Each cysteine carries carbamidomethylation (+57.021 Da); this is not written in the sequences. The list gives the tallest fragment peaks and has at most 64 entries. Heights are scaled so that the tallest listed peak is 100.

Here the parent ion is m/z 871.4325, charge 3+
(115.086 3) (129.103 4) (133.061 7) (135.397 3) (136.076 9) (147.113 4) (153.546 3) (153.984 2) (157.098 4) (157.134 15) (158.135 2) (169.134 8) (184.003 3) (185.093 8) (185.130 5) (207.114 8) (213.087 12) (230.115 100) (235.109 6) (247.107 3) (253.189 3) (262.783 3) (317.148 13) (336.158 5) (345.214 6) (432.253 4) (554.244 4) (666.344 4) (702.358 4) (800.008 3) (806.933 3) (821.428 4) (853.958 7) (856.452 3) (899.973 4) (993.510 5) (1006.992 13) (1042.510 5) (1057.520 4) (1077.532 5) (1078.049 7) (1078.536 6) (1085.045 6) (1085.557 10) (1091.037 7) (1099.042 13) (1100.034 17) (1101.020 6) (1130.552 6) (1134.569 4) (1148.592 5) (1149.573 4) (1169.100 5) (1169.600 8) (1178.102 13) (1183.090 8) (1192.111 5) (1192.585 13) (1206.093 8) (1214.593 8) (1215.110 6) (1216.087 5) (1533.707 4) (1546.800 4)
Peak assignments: 133.061 -> y1+; 230.115 -> y2+; 317.148 -> y3+; 856.452 -> y8+; 1214.593 -> y22++; 185.130 -> b2+; 1099.042 -> b20++; 1148.592 -> b21++; 1192.111 -> b22++; 213.087 -> y2-NH3+; 1077.532 -> y20-NH3++; 1206.093 -> y22-NH3++; 1183.090 -> b22-H2O++; 157.134 -> a2+; 157.098 -> int. SP-CO; 185.093 -> int. SP; 136.076 -> Y immonium
Peptide call: ALPCDSARPVPGEYSRPTLEVSPN
ID confidence: strong, 90%
Modified residues: only the fixed ones; Formula: C112H178N32O38S; Calculated monoisotopic mass: 2611.2701 Da; Intensity explained: 47%; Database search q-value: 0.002; Residues the ladder does not order: A1-L2, P3-R16, P17-E20

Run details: The analysed material came from Homo sapiens. Sample details: material: BCL6 immunocomplex gel band; extract: BCL6 immunoprecipitation, in-gel trypsin digest; treatment: bait: BCL6. Protease: trypsin. Mass spectrometer: Orbitrap Fusion Lumos. Fragmentation method: HCD.